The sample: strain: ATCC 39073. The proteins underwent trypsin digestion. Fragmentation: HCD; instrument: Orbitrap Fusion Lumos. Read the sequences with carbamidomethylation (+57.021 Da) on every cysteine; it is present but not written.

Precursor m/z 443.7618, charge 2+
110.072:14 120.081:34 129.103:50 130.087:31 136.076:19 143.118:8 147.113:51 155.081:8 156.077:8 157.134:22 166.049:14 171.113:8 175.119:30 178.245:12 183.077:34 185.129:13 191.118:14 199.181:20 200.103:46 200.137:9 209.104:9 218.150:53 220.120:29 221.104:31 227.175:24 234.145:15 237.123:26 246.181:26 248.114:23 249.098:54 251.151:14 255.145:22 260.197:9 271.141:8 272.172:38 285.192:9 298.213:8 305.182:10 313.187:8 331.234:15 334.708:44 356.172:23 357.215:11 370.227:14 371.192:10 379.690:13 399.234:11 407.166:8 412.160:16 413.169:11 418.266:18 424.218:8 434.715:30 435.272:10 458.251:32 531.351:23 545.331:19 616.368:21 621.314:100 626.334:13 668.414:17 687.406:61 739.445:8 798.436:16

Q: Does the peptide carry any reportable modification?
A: None to report.

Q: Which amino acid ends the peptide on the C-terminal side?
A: Lysine, i.e. K.

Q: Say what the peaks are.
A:
| m/z | ion |
|---|---|
| 147.11 | y1 |
| 129.10 | y1-18 |
| 334.71 | y6^2 |
| 120.08 | immonium F |
| 130.09 | y1-17 |
| 356.17 | b3 |
| 531.35 | y5 |
| 418.27 | y4 |
| 668.41 | y6 |
| 234.15 | y2 |
| 370.23 | y7^2 |
| 110.07 | immonium H |
| 191.12 | a2 |
| 435.27 | internal AHLL |
| 305.18 | y3 |
| 739.45 | y7 |
| 298.21 | internal LLA |

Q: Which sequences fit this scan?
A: FAHLLASK
Certainty: very high, 99%

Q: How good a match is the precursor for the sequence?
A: Calculated m/z 443.7609 implies an error of +2.0 ppm.